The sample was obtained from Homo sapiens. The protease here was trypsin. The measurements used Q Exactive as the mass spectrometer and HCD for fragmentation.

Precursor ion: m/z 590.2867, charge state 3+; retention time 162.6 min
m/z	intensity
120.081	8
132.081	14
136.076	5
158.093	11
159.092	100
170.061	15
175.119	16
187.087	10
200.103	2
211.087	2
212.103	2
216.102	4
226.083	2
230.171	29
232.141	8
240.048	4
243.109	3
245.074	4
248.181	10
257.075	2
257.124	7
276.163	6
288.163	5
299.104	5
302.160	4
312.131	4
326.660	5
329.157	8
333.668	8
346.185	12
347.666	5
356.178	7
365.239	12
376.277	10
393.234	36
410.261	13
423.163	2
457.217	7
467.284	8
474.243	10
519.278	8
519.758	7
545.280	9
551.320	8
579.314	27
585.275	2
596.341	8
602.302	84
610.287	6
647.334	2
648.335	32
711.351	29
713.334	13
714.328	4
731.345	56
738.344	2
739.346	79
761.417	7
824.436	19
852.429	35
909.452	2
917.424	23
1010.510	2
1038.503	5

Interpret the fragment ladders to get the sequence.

The 3+ precursor at m/z 590.2867 corresponds to a neutral mass of 1767.838 Da.

Reading the y ions from the C-terminus, with water plus a proton (19.018) as the start:
y1 175.119: +156.101 = R
y2 232.141: +57.022 = G
y3 346.185: +114.044 = N
y4 474.243: +128.058 = Q
y5 545.280: +71.037 = A
y6 602.302: +57.022 = G
y7 731.345: +129.043 = E
y8 917.424: +186.079 = W
What is left from the last y ion to MH+: 851.42 = unidentified residues

The b ions, taken from the N-terminus, build up from a proton (1.007):
b1 393.234: +392.227 = Y with the terminal +229.16
b2 579.314: +186.080 = W
b3 739.346: +160.032 = C(+57.02)
b4 852.429: +113.083 = L/I
b5 1038.503: +186.074 = W

[TMT6plex]-YWC[Carbamidomethyl]LWEGAQNGR is the matched peptide, and its calculated mass is 1767.835 Da. The steps do not tell L from I, so the letters chosen there are not shown by the ladders.

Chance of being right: 0.99
Ion assignments:
- 136.076: imm Y
- 158.093: y1-17
- 159.092: imm W
- 175.119: y1
- 200.103: int(AQ)
- 230.171: intact tag
- 232.141: y2
- 243.109: int(QN)
- 257.124: int(GAQ)
- 329.157: y3-17
- 346.185: y3
- 365.239: a1
- 393.234: b1
- 457.217: y4-17
- 474.243: y4
- 545.280: y5
- 551.320: a2
- 579.314: b2
- 585.275: y6-17
- 602.302: y6
- 711.351: a3
- 713.334: y7-18
- 731.345: y7
- 739.346: b3
- 824.436: a4
- 852.429: b4
- 917.424: y8
- 1010.510: a5
- 1038.503: b5